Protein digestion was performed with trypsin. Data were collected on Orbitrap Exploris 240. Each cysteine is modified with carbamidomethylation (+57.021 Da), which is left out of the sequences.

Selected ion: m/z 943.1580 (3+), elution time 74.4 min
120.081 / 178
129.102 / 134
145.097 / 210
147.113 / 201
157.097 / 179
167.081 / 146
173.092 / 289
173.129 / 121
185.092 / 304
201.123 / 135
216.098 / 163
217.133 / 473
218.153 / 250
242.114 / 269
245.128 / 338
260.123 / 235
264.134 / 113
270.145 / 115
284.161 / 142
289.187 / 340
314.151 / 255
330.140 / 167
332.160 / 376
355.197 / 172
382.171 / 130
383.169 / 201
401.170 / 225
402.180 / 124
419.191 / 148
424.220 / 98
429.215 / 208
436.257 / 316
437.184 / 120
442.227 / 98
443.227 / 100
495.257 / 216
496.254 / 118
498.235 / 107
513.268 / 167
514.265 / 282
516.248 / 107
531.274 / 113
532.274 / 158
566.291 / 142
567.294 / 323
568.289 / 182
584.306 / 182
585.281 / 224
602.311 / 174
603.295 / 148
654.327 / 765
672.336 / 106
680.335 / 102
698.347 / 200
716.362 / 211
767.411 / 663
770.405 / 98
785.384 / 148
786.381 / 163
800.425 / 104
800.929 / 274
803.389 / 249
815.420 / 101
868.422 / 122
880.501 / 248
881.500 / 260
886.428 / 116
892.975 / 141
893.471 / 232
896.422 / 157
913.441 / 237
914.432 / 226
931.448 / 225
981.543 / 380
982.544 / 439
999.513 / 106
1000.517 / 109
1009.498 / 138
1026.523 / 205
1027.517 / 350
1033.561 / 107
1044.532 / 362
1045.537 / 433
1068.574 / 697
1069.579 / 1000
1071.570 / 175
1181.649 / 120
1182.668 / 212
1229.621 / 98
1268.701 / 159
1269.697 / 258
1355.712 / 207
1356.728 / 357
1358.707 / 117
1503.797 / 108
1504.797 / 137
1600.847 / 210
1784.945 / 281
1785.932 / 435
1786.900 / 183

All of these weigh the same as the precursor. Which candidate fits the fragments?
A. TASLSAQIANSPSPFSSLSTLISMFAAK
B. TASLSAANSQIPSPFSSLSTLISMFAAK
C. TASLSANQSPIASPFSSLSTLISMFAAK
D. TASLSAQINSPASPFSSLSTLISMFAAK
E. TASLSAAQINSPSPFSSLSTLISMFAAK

Answer: B

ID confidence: near certain
Fragment ions:
654.327 → y(6)
1068.574 → y(10)
767.411 → y(7)
217.133 → internal-PF-CO
982.544 → y(9) 13C
1045.537 → b(11) 13C
981.543 → y(9)
332.160 → internal-SPF
1044.532 → b(11)
1027.517 → b(11)-NH3
289.187 → y(3)
245.128 → internal-PF
567.294 → y(5)
436.257 → y(4)
185.092 → internal-PS
173.092 → b(2)
242.114 → b(3)-H2O
881.500 → y(8) 13C
314.151 → internal-SPF-H2O
218.153 → y(2)
803.389 → b(9)
880.501 → y(8)
913.441 → b(10)-H2O
260.123 → b(3)
914.432 → b(10)-NH3
931.448 → b(10)
716.362 → b(8)
145.097 → y(3)^2
429.215 → internal-PSPF
1355.712 → y(13)
1026.523 → b(11)-H2O
147.113 → y(1)
698.347 → b(8)-H2O
584.306 → b(7)-H2O
157.097 → internal-PS-CO
120.081 → imm F
602.311 → b(7)
355.197 → b(4)-H2O
330.140 → internal-NSQ
513.268 → b(6)-H2O
216.098 → internal-SQ
1268.701 → y(12)
532.274 → internal-PFSSL
419.191 → internal-SPFS
785.384 → b(9)-H2O
167.081 → internal-PS-H2O
201.123 → y(2)-NH3
129.102 → y(1)-H2O
1181.649 → y(11)
437.184 → internal-SMFA
531.274 → b(6)
516.248 → internal-PSPFS
800.425 → y(15)^2
443.227 → internal-NSQI
442.227 → b(5)-H2O